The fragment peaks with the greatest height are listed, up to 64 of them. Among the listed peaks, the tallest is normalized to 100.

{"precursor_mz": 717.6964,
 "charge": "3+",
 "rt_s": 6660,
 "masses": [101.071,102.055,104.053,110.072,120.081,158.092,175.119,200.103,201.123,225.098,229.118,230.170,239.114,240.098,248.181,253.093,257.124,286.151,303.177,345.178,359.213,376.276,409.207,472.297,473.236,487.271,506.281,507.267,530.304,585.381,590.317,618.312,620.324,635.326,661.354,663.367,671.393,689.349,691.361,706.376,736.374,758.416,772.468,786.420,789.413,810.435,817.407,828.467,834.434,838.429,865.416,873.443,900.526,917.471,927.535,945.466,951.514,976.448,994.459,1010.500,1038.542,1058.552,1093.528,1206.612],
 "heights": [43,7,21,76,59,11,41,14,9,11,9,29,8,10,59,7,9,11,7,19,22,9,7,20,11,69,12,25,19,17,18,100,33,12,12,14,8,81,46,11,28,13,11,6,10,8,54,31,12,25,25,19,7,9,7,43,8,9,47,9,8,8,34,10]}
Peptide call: [+229.1629]-EQMAQQLVEETQGFQR
Reliability: almost certain
Share of listed intensity explained: 61% | Bonds covered: 14 of 15 | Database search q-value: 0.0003 | Protein match: Plectin (Plec, Q9QXS1) | Organism: Mus musculus | Residues the ladder does not order: G13-F14
Fragment matches:
- 101.07: imm(Q)
- 102.06: imm(E)
- 104.05: imm(M)
- 120.08: imm(F)
- 158.09: y1-NH3
- 175.12: y1
- 200.10: internal AQ
- 201.12: internal VE-CO
- 229.12: internal VE
- 230.17: whole tag
- 257.12: internal QQ
- 286.15: y2-NH3
- 303.18: y2
- 359.21: b1
- 487.27: b2
- 507.27: y4
- 590.32: a3
- 618.31: b3
- 635.33: y5
- 661.35: a4
- 689.35: b4
- 736.37: y6
- 789.41: a5
- 817.41: b5
- 865.42: y7
- 917.47: a6
- 945.47: b6
- 976.45: y8-H2O
- 994.46: y8
- 1058.55: b7
- 1093.53: y9
- 1206.61: y10

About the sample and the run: Species: Mus musculus. Hearts lysed with or without subcellular fractionation, reduced (TCEP), alkylated (CAM), methanol/chloroform precipitated, trypsin digested, TMT 10-plex labelled (adult) or label-free (e9.5), StageTip or high-pH reversed-phase fractionated into 10 fractions, LC-MS/MS on Q Exactive HF. Recorded for this sample: material: heart; mixed conditions: sexes and strains or genotypes in one TMT set; fraction: 3. Digestion: trypsin. Acquisition details: instrument Q Exactive HF, fragmentation HCD.